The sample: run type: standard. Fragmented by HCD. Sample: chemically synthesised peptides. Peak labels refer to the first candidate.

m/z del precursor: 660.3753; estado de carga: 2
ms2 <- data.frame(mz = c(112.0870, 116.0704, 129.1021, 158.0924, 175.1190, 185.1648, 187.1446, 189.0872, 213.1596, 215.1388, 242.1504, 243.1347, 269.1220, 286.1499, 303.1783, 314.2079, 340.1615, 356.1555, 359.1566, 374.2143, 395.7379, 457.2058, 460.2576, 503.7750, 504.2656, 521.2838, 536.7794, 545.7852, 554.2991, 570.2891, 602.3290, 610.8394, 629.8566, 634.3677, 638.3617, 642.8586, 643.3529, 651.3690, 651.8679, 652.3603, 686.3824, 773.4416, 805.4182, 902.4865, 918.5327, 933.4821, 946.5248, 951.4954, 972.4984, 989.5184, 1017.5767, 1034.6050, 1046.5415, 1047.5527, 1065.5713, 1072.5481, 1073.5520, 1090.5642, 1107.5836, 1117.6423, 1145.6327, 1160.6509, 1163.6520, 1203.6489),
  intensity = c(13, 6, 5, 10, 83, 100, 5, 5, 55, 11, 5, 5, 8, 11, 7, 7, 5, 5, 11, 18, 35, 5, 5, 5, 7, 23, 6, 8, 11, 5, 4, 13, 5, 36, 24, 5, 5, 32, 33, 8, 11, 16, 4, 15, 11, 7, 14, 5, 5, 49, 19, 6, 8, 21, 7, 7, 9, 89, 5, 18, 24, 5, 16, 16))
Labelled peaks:
185.1648 → a2
1090.5642 → y9-NH3
175.1190 → y1
213.1596 → b2
989.5184 → y8-NH3
634.3677 → y5
395.7379 → y6^2+
651.8679 → parent-NH3^2+
651.3690 → parent-H2O^2+
1145.6327 → b10
521.2838 → y4
1017.5767 → b9
374.2143 → y3
1117.6423 → a10
1203.6489 → y10-NH3
773.4416 → y6-NH3
902.4865 → y7-NH3
610.8394 → y10^2+
112.0870 → imm(R-NH3)
686.3824 → b6
215.1388 → int LT
286.1499 → y2-NH3
554.2991 → y9^2+
158.0924 → y1-NH3
545.7852 → y9-NH3^2+
303.1783 → y2
314.2079 → b3
460.2576 → y7^2+
503.7750 → y8^2+
1107.5836 → y9
189.0872 → int TS
187.1446 → int LT-CO
602.3290 → y10-NH3^2+
Leading candidate: VLTSERLFAQR [confident, 99%]
Mods: none | Precursor mass error: +0.2 ppm | Intensity explained: 76% | Residues the ladder does not order: none